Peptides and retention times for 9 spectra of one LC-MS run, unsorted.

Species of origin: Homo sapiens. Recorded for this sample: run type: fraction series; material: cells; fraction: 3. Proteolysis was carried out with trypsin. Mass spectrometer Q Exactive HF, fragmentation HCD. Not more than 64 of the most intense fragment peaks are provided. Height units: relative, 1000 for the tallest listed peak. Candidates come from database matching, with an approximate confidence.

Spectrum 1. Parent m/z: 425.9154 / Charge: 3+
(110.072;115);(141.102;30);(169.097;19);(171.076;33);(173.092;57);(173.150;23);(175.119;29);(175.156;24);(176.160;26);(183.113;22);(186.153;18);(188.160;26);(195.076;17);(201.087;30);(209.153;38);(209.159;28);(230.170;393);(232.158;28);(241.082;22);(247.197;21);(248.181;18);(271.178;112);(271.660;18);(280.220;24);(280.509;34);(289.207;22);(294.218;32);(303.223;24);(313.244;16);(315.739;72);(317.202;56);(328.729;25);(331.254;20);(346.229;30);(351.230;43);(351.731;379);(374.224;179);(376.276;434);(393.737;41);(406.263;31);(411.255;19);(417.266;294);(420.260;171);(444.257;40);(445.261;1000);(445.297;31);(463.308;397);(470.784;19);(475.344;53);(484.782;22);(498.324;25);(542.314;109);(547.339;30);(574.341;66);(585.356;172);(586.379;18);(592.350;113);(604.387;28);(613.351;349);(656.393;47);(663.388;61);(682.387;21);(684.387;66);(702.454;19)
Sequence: [TMT6plex]-SGAPAAESK[TMT6plex] (99%)
Annotation: 376.276 [y1], 463.308 [y2], 232.158 [y2^2], 592.350 [y3], 663.388 [y4], 317.202 [b1], 374.224 [b2], 445.261 [b3], 542.314 [b4], 613.351 [b5], 684.387 [b6], 445.297 [y2-H2O], 574.341 [y3-H2O], 289.207 [a1], 346.229 [a2], 417.266 [a3], 585.356 [a5], 656.393 [a6], 141.102 [internal AP-CO], 169.097 [internal AP], 173.092 [internal AE-CO], 201.087 [internal AE], 230.170 [whole tag]
Elution time: 15.0 minutes

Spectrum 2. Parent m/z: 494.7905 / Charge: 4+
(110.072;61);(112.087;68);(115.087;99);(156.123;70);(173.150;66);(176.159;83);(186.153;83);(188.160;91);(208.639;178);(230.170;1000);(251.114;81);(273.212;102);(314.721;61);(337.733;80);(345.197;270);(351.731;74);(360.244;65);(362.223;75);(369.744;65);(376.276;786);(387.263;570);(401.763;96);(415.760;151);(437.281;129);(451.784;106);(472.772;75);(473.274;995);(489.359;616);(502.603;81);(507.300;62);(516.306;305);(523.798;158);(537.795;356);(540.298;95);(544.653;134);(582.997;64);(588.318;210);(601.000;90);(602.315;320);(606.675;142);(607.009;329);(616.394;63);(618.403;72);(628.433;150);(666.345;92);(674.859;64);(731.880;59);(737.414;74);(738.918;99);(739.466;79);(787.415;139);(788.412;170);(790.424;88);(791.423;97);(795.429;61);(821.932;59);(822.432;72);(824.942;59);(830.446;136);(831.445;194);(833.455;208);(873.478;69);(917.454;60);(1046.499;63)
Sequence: [TMT6plex]-DK[TMT6plex]QDEEQRLK[TMT6plex] (99%)
Annotation: 376.276 [y1], 489.359 [y2], 387.263 [y4^2], 451.784 [y5^2], 516.306 [y6^2], 544.653 [y9^3], 345.197 [b1], 351.731 [b2^2], 415.760 [b3^2], 473.274 [b4^2], 537.795 [b5^2], 602.315 [b6^2], 666.345 [b7^2], 628.433 [y3-NH3], 314.721 [y3-NH3^2], 507.300 [y6-H2O^2], 112.087 [immonium R-NH3], 230.170 [whole tag]
Elution time: 21.7 minutes

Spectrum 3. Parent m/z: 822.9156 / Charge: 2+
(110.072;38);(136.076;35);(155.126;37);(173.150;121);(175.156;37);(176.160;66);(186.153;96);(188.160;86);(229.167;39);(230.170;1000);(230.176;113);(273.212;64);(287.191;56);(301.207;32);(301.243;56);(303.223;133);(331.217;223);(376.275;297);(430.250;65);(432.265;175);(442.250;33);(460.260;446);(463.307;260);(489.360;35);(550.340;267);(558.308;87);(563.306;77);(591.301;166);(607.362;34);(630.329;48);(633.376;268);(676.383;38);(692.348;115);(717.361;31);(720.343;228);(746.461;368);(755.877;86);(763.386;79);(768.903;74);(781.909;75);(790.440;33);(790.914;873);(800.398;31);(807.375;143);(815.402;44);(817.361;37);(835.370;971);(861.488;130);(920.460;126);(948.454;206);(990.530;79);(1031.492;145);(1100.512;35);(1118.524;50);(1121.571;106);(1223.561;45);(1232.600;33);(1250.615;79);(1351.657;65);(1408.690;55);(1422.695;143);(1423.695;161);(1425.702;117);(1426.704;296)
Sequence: [TMT6plex]-TEMEDLM[Oxidation]SSK[TMT6plex] (99%)
Annotation: 376.275 [y1], 463.307 [y2], 550.340 [y3], 331.217 [b1], 460.260 [b2], 591.301 [b3], 720.343 [b4], 835.370 [b5], 948.454 [b6], 633.376 [y4-CH4SO], 746.461 [y5-CH4SO], 861.488 [y6-CH4SO], 990.530 [y7-CH4SO], 1121.571 [y8-CH4SO], 1250.615 [y9-CH4SO], 442.250 [b2-H2O], 817.361 [b5-H2O], 1031.492 [b7-CH4SO], 1118.524 [b8-CH4SO], 303.223 [a1], 432.265 [a2], 563.306 [a3], 692.348 [a4], 807.375 [a5], 920.460 [a6], 790.914 [precursor-CH4SO^2], 230.170 [whole tag]
Elution time: 48.1 minutes

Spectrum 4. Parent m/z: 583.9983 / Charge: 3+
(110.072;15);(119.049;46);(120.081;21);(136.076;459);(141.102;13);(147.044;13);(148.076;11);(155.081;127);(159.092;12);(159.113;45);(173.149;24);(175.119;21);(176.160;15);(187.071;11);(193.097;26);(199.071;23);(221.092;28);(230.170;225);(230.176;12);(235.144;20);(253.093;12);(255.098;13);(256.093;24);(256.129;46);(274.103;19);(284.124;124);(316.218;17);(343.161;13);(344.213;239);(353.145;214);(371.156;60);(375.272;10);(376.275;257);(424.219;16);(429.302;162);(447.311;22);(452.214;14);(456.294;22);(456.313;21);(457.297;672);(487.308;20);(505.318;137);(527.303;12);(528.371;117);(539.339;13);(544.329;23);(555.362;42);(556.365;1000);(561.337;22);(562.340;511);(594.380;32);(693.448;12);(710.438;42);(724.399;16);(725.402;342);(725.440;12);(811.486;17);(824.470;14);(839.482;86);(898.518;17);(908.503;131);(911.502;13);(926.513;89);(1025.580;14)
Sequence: [TMT6plex]-NLVPGESVYGEK[TMT6plex] (99%)
Annotation: 376.275 [y1], 505.318 [y2], 562.340 [y3], 725.402 [y4], 824.470 [y5], 911.502 [y6], 344.213 [b1], 457.297 [b2], 556.365 [b3], 710.438 [b5], 839.482 [b6], 926.513 [b7], 1025.580 [b8], 487.308 [y2-H2O], 544.329 [y3-H2O], 539.339 [b3-NH3], 908.503 [b7-H2O], 316.218 [a1], 429.302 [a2], 528.371 [a3], 811.486 [a6], 898.518 [a7], 155.081 [internal PG], 187.071 [internal GE], 193.097 [internal YG-CO], 221.092 [internal YG], 256.093 [internal GES-H2O], 274.103 [internal GES], 284.124 [internal PGE], 371.156 [internal PGES], 136.076 [immonium Y], 230.170 [whole tag]
Elution time: 68.2 minutes

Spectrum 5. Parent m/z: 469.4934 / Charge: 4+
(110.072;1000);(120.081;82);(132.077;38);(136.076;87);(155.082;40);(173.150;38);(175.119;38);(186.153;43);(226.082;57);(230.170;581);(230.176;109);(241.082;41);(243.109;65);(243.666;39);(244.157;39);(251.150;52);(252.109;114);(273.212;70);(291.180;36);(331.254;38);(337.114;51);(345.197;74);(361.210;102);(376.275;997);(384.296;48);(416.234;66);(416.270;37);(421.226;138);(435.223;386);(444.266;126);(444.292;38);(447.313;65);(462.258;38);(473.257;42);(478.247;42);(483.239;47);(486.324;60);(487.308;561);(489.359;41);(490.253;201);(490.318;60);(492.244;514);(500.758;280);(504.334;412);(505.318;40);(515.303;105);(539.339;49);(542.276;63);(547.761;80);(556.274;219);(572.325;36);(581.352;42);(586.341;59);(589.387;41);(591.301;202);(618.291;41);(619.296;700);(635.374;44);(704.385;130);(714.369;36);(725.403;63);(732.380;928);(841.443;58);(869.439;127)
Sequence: [TMT6plex]-MEELHNQEMQK[TMT6plex] (99%)
Annotation: 376.275 [y1], 504.334 [y2], 635.374 [y3], 361.210 [b1], 490.253 [b2], 619.296 [b3], 732.380 [b4], 869.439 [b5], 435.223 [b5^2], 492.244 [b6^2], 556.274 [b7^2], 486.324 [y2-H2O], 487.308 [y2-NH3], 244.157 [y2-NH3^2], 714.369 [b4-H2O], 483.239 [b6-H2O^2], 547.761 [b7-NH3^2], 462.258 [a2], 591.301 [a3], 704.385 [a4], 841.443 [a5], 243.109 [internal NQ], 251.150 [internal LH], 252.109 [internal HN], 110.072 [immonium H], 230.170 [whole tag]
Elution time: 39.5 minutes

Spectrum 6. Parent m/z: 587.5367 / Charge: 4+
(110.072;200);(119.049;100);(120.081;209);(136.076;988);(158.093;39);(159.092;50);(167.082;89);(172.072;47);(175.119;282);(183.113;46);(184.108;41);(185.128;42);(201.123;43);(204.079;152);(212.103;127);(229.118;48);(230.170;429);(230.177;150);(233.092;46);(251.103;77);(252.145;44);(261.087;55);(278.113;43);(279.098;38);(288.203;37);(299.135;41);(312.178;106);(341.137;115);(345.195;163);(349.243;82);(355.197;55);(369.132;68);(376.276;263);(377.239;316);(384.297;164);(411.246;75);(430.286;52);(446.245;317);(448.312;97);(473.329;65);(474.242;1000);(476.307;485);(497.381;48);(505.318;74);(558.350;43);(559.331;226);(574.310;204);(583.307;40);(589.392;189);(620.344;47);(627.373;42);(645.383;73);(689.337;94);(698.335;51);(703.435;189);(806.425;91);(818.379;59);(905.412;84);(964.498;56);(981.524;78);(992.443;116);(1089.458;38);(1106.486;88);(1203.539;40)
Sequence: [TMT6plex]-FVINYDYPNSSEDYVHR (99%)
Annotation: 175.119 [y1], 312.178 [y2], 411.246 [y3], 574.310 [y4], 689.337 [y5], 818.379 [y6], 905.412 [y7], 992.443 [y8], 1106.486 [y9], 1203.539 [y10], 377.239 [b1], 476.307 [b2], 589.392 [b3], 703.435 [b4], 981.524 [b6], 158.093 [y1-NH3], 1089.458 [y9-NH3], 964.498 [b6-NH3], 349.243 [a1], 448.312 [a2], 184.108 [internal PN-CO], 212.103 [internal PN], 251.103 [internal YD-CO], 278.113 [internal NY], 279.098 [internal YD], 299.135 [internal PNS], 110.072 [immonium H], 120.081 [immonium F], 136.076 [immonium Y], 230.170 [whole tag]
Elution time: 83.5 minutes

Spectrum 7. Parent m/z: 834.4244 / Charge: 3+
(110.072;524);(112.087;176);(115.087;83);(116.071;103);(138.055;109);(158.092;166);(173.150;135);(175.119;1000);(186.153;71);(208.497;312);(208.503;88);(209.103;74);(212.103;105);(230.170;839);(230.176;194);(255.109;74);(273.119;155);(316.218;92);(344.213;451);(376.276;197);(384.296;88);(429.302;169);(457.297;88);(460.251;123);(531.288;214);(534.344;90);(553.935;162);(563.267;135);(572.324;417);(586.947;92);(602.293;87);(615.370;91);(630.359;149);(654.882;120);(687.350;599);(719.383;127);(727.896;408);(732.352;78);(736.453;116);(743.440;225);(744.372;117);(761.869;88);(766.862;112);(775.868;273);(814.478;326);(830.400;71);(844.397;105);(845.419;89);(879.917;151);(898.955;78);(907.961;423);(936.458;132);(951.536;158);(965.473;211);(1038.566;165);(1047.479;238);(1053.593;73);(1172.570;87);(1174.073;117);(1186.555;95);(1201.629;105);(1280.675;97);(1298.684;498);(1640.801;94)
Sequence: [TMT6plex]-NIDDGTSDRPYSHALVAGIDR (99%)
Annotation: 175.119 [y1], 460.251 [y4], 531.288 [y5], 630.359 [y6], 743.440 [y7], 814.478 [y8], 951.536 [y9], 1038.566 [y10], 1201.629 [y11], 1298.684 [y12], 727.896 [y13^2], 907.961 [y17^2], 965.473 [y18^2], 344.213 [b1], 457.297 [b2], 572.324 [b3], 687.350 [b4], 744.372 [b5], 845.419 [b6], 1047.479 [b8], 602.293 [b9^2], 732.352 [b11^2], 775.868 [b12^2], 844.397 [b13^2], 879.917 [b14^2], 936.458 [b15^2], 158.092 [y1-NH3], 273.119 [y2-NH3], 1280.675 [y12-H2O], 719.383 [y13-NH3^2], 898.955 [y17-H2O^2], 1186.555 [b9-NH3], 766.862 [b12-H2O^2], 316.218 [a1], 429.302 [a2], 209.103 [internal HA], 110.072 [immonium H], 112.087 [immonium R-NH3], 230.170 [whole tag]
Elution time: 55.3 minutes

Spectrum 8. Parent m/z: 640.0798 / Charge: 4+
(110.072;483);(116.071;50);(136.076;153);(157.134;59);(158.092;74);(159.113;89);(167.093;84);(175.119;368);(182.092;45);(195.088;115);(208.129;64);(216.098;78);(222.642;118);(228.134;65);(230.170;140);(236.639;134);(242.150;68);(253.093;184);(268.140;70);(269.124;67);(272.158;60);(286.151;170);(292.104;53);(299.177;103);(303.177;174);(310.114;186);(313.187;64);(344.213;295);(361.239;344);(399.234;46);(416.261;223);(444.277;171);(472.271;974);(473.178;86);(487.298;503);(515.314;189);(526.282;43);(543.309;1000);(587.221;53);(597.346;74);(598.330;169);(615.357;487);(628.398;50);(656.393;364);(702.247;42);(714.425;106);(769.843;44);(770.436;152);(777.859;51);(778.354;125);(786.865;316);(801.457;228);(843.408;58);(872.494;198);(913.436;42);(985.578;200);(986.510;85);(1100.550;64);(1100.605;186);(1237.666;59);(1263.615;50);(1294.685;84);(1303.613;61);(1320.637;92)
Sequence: [TMT6plex]-NQALNTDNYGHDLASVQALQR (99%)
Annotation: 175.119 [y1], 303.177 [y2], 416.261 [y3], 487.298 [y4], 615.357 [y5], 714.425 [y6], 801.457 [y7], 872.494 [y8], 985.578 [y9], 1100.605 [y10], 1237.666 [y11], 1294.685 [y12], 344.213 [b1], 472.271 [b2], 543.309 [b3], 656.393 [b4], 770.436 [b5], 986.510 [b7], 1100.550 [b8], 1263.615 [b9], 1320.637 [b10], 786.865 [b12^2], 843.408 [b13^2], 158.092 [y1-NH3], 286.151 [y2-NH3], 399.234 [y3-NH3], 598.330 [y5-NH3], 526.282 [b3-NH3], 1303.613 [b10-NH3], 777.859 [b12-H2O^2], 778.354 [b12-NH3^2], 913.436 [b15-H2O^2], 444.277 [a2], 515.314 [a3], 628.398 [a4], 167.093 [internal GH-CO], 195.088 [internal GH], 216.098 [internal NT], 228.134 [internal LN], 242.150 [internal LQ], 253.093 [internal HD], 272.158 [internal LAS], 310.114 [internal GHD], 313.187 [internal QAL], 473.178 [internal YGHD], 110.072 [immonium H], 136.076 [immonium Y], 230.170 [whole tag]
Elution time: 70.1 minutes

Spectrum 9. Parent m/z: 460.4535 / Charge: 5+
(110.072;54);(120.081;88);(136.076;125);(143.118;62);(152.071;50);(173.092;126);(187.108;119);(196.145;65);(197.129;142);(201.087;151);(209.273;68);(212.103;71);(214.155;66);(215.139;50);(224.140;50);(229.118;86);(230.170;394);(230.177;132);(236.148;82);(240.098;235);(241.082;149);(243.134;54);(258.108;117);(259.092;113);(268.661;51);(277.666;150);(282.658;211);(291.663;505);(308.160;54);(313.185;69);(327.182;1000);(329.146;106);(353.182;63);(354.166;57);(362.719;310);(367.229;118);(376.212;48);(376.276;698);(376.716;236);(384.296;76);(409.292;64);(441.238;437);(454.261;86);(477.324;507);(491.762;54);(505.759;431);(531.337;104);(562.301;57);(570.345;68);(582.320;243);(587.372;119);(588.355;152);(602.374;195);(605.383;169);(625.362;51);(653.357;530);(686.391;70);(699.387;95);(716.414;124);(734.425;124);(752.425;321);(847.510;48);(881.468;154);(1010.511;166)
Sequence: [TMT6plex]-HSQAVEELAEQLEQTK[TMT6plex] (99%)
Annotation: 376.276 [y1], 477.324 [y2], 605.383 [y3], 734.425 [y4], 847.510 [y5], 367.229 [b1], 454.261 [b2], 582.320 [b3], 291.663 [b3^2], 653.357 [b4], 327.182 [b4^2], 752.425 [b5], 376.716 [b5^2], 881.468 [b6], 441.238 [b6^2], 1010.511 [b7], 505.759 [b7^2], 562.301 [b8^2], 587.372 [y3-H2O], 588.355 [y3-NH3], 716.414 [y4-H2O], 282.658 [b3-H2O^2], 625.362 [a4], 173.092 [internal AE-CO], 201.087 [internal AE], 215.139 [internal EL-CO], 229.118 [internal VE], 240.098 [internal EQ-H2O], 241.082 [internal EE-H2O], 243.134 [internal EL], 258.108 [internal EQ], 259.092 [internal EE], 329.146 [internal AEQ], 110.072 [immonium H], 230.170 [whole tag]
Elution time: 90.3 minutes